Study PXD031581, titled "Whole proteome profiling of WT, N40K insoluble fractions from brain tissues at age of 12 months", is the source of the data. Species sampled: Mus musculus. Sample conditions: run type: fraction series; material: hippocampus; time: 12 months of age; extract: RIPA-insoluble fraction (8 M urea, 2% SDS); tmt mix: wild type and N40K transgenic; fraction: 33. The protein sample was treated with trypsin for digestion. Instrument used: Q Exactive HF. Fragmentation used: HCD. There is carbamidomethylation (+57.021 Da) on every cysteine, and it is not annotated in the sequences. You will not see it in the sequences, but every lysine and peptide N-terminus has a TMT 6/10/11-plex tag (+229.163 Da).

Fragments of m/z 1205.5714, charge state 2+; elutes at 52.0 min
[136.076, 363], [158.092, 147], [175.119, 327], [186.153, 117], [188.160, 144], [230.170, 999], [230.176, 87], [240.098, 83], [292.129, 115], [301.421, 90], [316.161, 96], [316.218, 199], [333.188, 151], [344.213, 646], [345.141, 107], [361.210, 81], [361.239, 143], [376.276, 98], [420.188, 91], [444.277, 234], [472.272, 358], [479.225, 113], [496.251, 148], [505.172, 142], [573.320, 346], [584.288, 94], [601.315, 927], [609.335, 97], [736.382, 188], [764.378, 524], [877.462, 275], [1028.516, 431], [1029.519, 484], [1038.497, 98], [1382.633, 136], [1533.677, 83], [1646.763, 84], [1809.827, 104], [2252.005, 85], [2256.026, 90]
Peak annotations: 175.119 [y(1)], 333.188 [y(3)], 496.251 [y(4)], 609.335 [y(5)], 1028.516 [y(8)], 1533.677 [y(12)], 1646.763 [y(13)], 1809.827 [y(14)], 344.213 [b(1)], 472.272 [b(2)], 601.315 [b(3)], 764.378 [b(4)], 877.462 [b(5)], 158.092 [y(1)-NH3], 316.161 [y(3)-NH3], 479.225 [y(4)-NH3], 584.288 [b(3)-NH3], 316.218 [a(1)], 444.277 [a(2)], 573.320 [a(3)], 736.382 [a(4)], 292.129 [internal-YQ], 420.188 [internal-YQQ], 136.076 [imm. Y], 230.170 [tag ion], 1029.519 [y(8) 13C]
Interpretation: NQEYICTQ[Deamidated]DYQQLYGTR
Confidence in the match: 0.95
Bonds covered: 10 of 16
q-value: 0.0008
From protein: Actin-binding LIM protein 3 (Ablim3, Q69ZX8)
Protein's organism: Mus musculus
Observed mass: 2409.128 Da